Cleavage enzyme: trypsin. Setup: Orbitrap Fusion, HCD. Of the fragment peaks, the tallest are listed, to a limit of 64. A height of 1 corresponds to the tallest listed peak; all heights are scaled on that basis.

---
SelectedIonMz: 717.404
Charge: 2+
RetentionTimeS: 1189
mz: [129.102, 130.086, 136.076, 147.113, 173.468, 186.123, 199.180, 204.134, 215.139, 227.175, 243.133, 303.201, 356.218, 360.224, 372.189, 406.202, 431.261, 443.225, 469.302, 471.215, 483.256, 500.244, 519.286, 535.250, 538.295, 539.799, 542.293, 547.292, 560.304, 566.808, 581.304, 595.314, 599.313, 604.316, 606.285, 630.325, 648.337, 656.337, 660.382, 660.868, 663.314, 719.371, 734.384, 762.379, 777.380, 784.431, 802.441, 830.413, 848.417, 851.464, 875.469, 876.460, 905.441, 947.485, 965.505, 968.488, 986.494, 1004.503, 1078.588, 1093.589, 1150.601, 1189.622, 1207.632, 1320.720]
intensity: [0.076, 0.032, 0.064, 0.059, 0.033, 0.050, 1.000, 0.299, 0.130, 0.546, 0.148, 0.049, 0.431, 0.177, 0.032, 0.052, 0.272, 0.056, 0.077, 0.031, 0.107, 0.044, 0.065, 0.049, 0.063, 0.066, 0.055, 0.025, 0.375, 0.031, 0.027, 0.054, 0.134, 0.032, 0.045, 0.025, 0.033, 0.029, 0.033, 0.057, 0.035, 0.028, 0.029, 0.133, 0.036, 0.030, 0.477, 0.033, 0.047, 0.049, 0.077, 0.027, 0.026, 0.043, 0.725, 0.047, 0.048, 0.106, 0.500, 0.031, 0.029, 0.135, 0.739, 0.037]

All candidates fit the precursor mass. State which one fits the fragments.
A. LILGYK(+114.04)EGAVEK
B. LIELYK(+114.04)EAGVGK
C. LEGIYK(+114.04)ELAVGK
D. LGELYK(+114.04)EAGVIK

The answer is B, LIELYK(+114.04)EAGVGK.

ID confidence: very high
Fragment assignments:
129.10: y1-H2O
130.09: y1-NH3
136.08: imm. Y
147.11: y1
186.12: y2-H2O
199.18: a2
204.13: y2
215.14: int. IE-CO
227.18: b2
243.13: int. IE
303.20: y3
356.22: b3
360.22: y4
372.19: int. K(+114.04)E
431.26: y5
443.23: int. K(+114.04)EA
469.30: b4
483.26: y8++
500.24: int. K(+114.04)EAG
535.25: int. YK(+114.04)E
539.80: y9++
542.29: y6-H2O
560.30: y6
595.31: y10-H2O++
604.32: y10++
606.29: int. YK(+114.04)EA
648.34: int. ELYK(+114.04)
784.43: y7-H2O
802.44: y7
965.51: y8
1078.59: y9
1189.62: y10-H2O
1207.63: y10
1320.72: y11